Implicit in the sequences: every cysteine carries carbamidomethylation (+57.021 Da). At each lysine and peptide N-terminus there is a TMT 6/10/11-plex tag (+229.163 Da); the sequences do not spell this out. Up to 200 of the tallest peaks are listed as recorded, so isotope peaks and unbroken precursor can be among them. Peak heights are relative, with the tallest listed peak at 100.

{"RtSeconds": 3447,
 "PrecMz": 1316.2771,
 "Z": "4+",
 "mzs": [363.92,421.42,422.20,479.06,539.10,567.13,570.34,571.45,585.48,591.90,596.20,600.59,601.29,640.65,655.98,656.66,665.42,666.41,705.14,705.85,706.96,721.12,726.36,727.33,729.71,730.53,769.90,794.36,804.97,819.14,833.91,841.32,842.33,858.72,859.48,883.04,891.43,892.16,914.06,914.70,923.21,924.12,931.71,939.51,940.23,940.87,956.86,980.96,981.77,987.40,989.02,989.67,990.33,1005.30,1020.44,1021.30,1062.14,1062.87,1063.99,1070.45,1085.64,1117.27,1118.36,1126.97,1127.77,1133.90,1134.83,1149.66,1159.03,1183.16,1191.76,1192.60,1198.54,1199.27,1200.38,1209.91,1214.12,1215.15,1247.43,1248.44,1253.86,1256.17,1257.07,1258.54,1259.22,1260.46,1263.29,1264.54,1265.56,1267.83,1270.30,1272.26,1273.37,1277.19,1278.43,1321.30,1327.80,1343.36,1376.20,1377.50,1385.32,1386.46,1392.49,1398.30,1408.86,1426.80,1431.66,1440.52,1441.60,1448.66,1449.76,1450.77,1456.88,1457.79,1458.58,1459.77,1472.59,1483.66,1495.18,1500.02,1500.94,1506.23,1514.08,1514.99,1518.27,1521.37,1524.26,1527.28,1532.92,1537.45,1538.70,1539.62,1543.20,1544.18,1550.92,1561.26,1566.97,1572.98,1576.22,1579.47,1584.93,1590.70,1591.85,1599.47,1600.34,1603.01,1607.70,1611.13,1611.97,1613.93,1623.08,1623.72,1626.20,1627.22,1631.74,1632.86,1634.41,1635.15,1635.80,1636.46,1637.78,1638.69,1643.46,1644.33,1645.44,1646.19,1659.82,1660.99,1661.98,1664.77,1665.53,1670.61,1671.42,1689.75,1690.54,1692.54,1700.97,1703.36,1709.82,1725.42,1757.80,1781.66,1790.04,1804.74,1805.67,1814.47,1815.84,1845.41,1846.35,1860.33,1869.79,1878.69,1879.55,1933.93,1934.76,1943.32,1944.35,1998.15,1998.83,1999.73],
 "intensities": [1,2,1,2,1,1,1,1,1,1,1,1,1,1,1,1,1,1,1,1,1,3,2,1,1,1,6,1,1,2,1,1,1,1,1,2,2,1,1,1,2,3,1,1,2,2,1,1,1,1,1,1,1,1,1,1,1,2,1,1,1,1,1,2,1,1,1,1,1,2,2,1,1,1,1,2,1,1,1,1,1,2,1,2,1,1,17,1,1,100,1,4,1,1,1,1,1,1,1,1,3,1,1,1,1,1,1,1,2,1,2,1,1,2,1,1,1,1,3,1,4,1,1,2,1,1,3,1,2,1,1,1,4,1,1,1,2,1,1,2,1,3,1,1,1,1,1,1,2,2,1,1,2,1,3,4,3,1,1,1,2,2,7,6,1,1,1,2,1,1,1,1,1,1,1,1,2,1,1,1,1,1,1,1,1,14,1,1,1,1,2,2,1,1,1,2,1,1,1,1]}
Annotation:
mz,ion
421.42,y5++
479.06,y6++ +D
1191.76,y17++
1385.32,y20++ +EEE
1457.79,y31+++
1500.94,y32+++ +E
1183.16,b16++
769.90,b10-H3PO4++
940.23,b13-H3PO4++
1263.29,b18-H3PO4++
Ranking: {"S(ph)AAGS(ph)EKEEEPEDEEEEEEEEEYDEEEEEEDDDRPPK": "99%"}
Explained intensity: 12%
Bond coverage: 7 of 36
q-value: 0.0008

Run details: The origin of the sample is Homo sapiens. Sample conditions: strain: HEK293T; material: cells; extract: phosphopeptide enrichment (Fe-NTA); fraction: 1. Proteolysis was carried out with trypsin. Note that the data were acquired on Orbitrap Fusion Lumos with CID fragmentation. Expect fragment mass errors of up to 0.5 m/z.